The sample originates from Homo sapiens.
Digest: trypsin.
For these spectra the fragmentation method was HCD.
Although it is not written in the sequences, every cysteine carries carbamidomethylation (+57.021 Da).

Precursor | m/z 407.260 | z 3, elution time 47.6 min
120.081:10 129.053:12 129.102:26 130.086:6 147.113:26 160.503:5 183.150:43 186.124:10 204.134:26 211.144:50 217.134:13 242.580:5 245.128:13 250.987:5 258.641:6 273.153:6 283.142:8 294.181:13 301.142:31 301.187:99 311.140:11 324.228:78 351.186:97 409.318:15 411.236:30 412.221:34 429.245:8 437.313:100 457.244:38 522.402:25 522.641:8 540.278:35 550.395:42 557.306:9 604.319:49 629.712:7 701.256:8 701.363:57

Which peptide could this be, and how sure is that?
IPILLIQQPGK (probable, 90%)

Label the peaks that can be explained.
- b4, 437.313
- y3, 301.187
- b3, 324.228
- b2, 211.144
- a2, 183.150
- b5, 550.395
- y5-NH3, 540.278
- y4-NH3, 412.221
- y4-H2O, 411.236
- y1, 147.113
- y2, 204.134
- y1-H2O, 129.102
- a5, 522.402
- a4, 409.318
- y2-H2O, 186.124
- y5, 557.306
- internal-QPG, 283.142
- y4, 429.245
- y1-NH3, 130.086

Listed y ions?
y1, y2, y3, y4 and y5.

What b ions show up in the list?
b2, b3, b4 and b5.

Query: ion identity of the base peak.
Assignment for m/z 437.313: b4, i.e. the first 4 residues (IPIL), charge 1+.

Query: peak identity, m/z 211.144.
The peak at m/z 211.144 is the ion b2, which here means the first 2 residues (IP), charge 1+.